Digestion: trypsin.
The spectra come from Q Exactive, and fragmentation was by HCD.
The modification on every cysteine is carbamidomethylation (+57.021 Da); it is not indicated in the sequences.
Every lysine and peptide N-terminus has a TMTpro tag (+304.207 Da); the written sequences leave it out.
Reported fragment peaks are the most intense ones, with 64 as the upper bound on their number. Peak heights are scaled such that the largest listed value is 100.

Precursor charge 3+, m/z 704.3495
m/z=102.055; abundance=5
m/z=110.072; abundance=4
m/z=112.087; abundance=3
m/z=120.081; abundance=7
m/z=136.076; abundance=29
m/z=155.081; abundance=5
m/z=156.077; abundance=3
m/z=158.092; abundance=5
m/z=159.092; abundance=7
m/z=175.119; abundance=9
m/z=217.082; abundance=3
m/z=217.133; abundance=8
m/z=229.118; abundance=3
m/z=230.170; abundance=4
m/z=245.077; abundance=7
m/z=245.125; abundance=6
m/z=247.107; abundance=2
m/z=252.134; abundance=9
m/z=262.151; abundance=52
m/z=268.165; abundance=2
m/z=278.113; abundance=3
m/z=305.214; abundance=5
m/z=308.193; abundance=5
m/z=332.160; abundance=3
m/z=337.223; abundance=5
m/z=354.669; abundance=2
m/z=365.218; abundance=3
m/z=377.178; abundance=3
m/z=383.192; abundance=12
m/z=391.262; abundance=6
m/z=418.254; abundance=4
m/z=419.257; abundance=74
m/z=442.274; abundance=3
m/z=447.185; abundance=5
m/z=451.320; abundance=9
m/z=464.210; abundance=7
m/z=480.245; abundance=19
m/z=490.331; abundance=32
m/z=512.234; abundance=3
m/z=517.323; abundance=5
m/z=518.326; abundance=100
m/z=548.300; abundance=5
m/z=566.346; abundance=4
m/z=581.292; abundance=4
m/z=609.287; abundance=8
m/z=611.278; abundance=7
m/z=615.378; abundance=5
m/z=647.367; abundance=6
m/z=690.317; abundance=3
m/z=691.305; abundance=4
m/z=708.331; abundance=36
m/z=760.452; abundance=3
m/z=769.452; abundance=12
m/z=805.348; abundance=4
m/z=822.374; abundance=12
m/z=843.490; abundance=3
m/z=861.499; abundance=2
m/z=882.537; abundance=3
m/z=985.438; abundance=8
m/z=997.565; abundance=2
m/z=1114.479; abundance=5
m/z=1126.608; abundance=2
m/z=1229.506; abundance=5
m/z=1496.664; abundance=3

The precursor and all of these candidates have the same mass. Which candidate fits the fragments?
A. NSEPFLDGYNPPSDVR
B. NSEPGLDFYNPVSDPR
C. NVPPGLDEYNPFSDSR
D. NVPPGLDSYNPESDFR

C

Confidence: 99%
Peaks accounted for: 175.12 -> y1 +R; 262.15 -> y2 +S; 377.18 -> y3 +D; 464.21 -> y4 +S; 611.28 -> y5 +F; 708.33 -> y6 +P; 354.67 -> y6++; 822.37 -> y7 +N; 985.44 -> y8 +Y; 1114.48 -> y9 +E; 1229.51 -> y10 +D; 1496.66 -> y13 +PGL; 419.26 -> b1 +N; 518.33 -> b2 +V; 615.38 -> b3 +P; 769.45 -> b5 +PG; 882.54 -> b6 +L; 997.57 -> b7 +D; 1126.61 -> b8 +E; 158.09 -> y1-NH3; 245.13 -> y2-NH3; 447.19 -> y4-NH3; 690.32 -> y6-H2O; 691.31 -> y6-NH3; 805.35 -> y7-NH3; 391.26 -> a1; 490.33 -> a2; 155.08 -> internal PG; 217.08 -> internal DE-CO; 229.12 -> internal LD; 245.08 -> internal DE; 252.13 -> internal PPG; 268.17 -> internal PGL; 278.11 -> internal YN; 332.16 -> internal PFS; 365.22 -> internal PPGL; 383.19 -> internal PGLD; 480.25 -> internal PPGLD; 512.23 -> internal PGLDE; 609.29 -> internal PPGLDE; 102.06 -> imm(E); 112.09 -> imm(R-NH3); 120.08 -> imm(F); 136.08 -> imm(Y); 305.21 -> cleaved tag